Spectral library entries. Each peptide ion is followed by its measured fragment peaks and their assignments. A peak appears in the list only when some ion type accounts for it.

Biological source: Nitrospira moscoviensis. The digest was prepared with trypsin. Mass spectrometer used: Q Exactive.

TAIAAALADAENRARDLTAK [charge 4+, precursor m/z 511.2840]
• peak 145.097 100 [a2]
• peak 147.113 18 [y1]
• peak 155.081 6 [b2-18]
• peak 173.092 68 [b2]
• peak 201.124 8 [y2-17]
• peak 214.119 30 [int(AAA)]
• peak 218.150 6 [y2]
• peak 256.166 29 [int(AIA)]
• peak 268.165 7 [b3-18]
• peak 286.177 9 [b3]
• peak 327.203 11 [int(AIAA)]
• peak 432.284 7 [y4]
• peak 547.306 6 [y5]
• peak 622.838 24 [y11^2+]
• peak 715.871 37 [y13^2+]
• peak 763.911 6 [y14-17^2+]
• peak 772.411 25 [y14^2+]
• peak 807.935 19 [y15^2+]
• peak 843.457 21 [y16^2+]
• peak 878.977 14 [y17^2+]
Confidence in the match: 99%

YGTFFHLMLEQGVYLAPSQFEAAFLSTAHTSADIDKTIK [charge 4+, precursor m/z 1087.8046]
• peak 313.151 40 [int(PSQ)]
• peak 344.147 16 [int(DID)]
• peak 348.155 10 [int(FEA)]
• peak 348.194 10 [int(YLA)]
• peak 361.245 22 [y3]
• peak 396.189 11 [int(TFF)]
• peak 460.222 19 [int(PSQF)]
• peak 489.339 39 [y4]
• peak 589.263 24 [int(PSQFE)]
• peak 604.370 17 [y5]
• peak 660.297 25 [int(PSQFEA)]
• peak 684.330 10 [b11^2+]
• peak 684.832 12 [b11^2+ isotope]
• peak 703.837 17 [b12-18^2+]
• peak 712.838 44 [b12^2+]
• peak 717.458 22 [y6]
• peak 753.350 17 [b6]
• peak 762.378 20 [b13^2+]
• peak 826.759 13 [y23^3+]
• peak 832.471 12 [y7]
• peak 850.420 9 [y24^3+]
• peak 866.418 31 [b7]
• peak 945.498 17 [y18^2+]
• peak 990.547 20 [y9]
• peak 997.462 37 [b8]
• peak 1010.018 10 [y19^2+]
• peak 1073.582 13 [y10-18]
• peak 1074.543 15 [y20-18^2+]
• peak 1083.558 29 [y20^2+]
• peak 1091.603 24 [y10]
• peak 1110.544 45 [b9]
• peak 1191.093 11 [y22^2+]
• peak 1210.635 10 [y11-18]
• peak 1228.654 30 [y11]
• peak 1230.640 21 [y23-18^2+]
• peak 1231.124 24 [y23-17^2+]
• peak 1239.625 100 [y23^2+]
• peak 1266.635 11 [y24-17^2+]
• peak 1275.157 20 [y24^2+]
• peak 1281.697 22 [y12-18]
• peak 1299.703 22 [y12]
• peak 1367.642 22 [b11]
• peak 1400.732 14 [y13]
• peak 1401.731 14 [y13 isotope]
• peak 1413.213 12 [y26^2+]
• peak 1424.667 51 [b12]
• peak 1487.768 32 [y14]
• peak 1495.743 12 [a13]
• peak 1523.734 37 [b13]
• peak 1600.856 26 [y15]
• peak 1686.790 13 [b14]
• peak 1687.804 17 [b14 isotope]
• peak 1747.936 24 [y16]
• peak 1818.960 21 [y17]
• peak 1870.931 12 [b16]
• peak 1871.940 16 [b16 isotope]
• peak 1890.004 13 [y18]
Confidence in the match: 99%

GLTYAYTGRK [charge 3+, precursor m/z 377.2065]
• peak 84.082 38 [imm(K-17)]
• peak 86.097 100 [imm(L/I)]
• peak 112.088 2 [imm(R-17)]
• peak 129.103 27 [y1-18]
• peak 130.087 18 [y1-17]
• peak 136.076 44 [imm(Y)]
• peak 143.118 64 [a2]
• peak 147.113 19 [y1]
• peak 171.113 9 [b2]
• peak 312.678 2 [y5^2+]
• peak 336.155 3 [int(TYA)]
• peak 348.196 2 [y6^2+]
• peak 360.236 5 [y3]
• peak 444.259 2 [y4-17]
• peak 461.284 15 [y4]
• peak 624.348 16 [y5]
• peak 678.358 2 [y6-17]
• peak 695.385 24 [y6]
Confidence in the match: 99%

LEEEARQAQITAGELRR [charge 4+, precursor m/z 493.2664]
• peak 158.092 9 [y1-17]
• peak 175.119 100 [y1]
• peak 215.140 100 [a2]
• peak 222.657 18 [y3^2+]
• peak 243.135 37 [b2]
• peak 401.731 18 [y7^2+]
• peak 458.274 12 [y8^2+]
• peak 484.266 7 [int(RQAQ)]
• peak 513.794 8 [y9-17^2+]
• peak 522.306 12 [y9^2+]
• peak 533.633 13 [y14^3+]
• peak 557.824 11 [y10^2+]
• peak 576.643 38 [y15^3+]
• peak 613.343 19 [y5-17]
• peak 619.659 34 [y16^3+]
• peak 621.848 10 [y11^2+]
• peak 630.367 15 [y5]
• peak 684.380 21 [y6-17]
• peak 701.407 14 [y6]
• peak 726.909 8 [y13-17^2+]
• peak 728.361 27 [b6]
• peak 785.425 26 [y7-17]
• peak 802.456 10 [y7]
Confidence in the match: 99%